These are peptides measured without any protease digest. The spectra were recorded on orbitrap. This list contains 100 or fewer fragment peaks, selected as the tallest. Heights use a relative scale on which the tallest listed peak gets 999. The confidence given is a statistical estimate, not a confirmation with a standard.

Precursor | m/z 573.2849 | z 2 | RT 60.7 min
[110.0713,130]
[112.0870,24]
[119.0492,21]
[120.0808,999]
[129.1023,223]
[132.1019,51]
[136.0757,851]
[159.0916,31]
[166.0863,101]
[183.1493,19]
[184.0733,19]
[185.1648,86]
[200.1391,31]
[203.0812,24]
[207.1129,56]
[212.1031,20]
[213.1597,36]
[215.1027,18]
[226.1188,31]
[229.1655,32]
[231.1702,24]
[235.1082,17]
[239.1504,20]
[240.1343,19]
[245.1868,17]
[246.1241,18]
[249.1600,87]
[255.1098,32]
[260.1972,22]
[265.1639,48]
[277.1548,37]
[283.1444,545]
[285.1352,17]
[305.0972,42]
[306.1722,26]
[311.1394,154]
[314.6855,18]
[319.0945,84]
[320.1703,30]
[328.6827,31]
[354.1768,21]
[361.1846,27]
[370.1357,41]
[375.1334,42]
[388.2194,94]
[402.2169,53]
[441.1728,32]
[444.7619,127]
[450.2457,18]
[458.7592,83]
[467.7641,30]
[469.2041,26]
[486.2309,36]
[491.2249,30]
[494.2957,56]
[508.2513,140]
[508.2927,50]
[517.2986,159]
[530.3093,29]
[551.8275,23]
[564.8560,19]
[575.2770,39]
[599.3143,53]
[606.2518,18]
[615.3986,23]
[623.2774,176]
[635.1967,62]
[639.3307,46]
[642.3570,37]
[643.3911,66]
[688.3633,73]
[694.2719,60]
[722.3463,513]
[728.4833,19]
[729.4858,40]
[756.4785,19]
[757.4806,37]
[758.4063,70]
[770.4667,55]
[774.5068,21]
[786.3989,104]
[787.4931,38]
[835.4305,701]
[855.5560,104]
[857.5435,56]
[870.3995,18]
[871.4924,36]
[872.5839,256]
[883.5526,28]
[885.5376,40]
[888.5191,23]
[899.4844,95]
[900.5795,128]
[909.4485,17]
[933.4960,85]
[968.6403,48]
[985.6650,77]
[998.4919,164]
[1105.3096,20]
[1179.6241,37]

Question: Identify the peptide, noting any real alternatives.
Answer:
1. FYIVDRDAF [99%]

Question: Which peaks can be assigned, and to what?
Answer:
ion	m/z
immonium R-NH3	112.0870
immonium F	120.0808
immonium Y	136.0757
y1	166.0863
internal IV-CO	185.1648
internal IV	213.1597
internal VD	215.1027
internal YI-CO	249.1600
internal YI	277.1548
a2	283.1444
b2	311.1394
internal VDRD	486.2309
y4-NH3	491.2249
y4	508.2513
y5-NH3	606.2518
y5	623.2774
y6	722.3463
y7	835.4305
b7	909.4485
y8	998.4919

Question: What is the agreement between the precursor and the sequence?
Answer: -0.1 ppm, based on a calculated m/z of 573.2849.

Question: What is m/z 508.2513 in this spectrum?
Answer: At m/z 508.2513 the ion is y4, which denotes the last 4 residues (RDAF), charge 1+.

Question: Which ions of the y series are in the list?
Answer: y1, y4, y5, y6, y7 and y8.

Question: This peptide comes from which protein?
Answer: Anoctamin-6 (ANO6, Q4KMQ2), residues 194 to 202.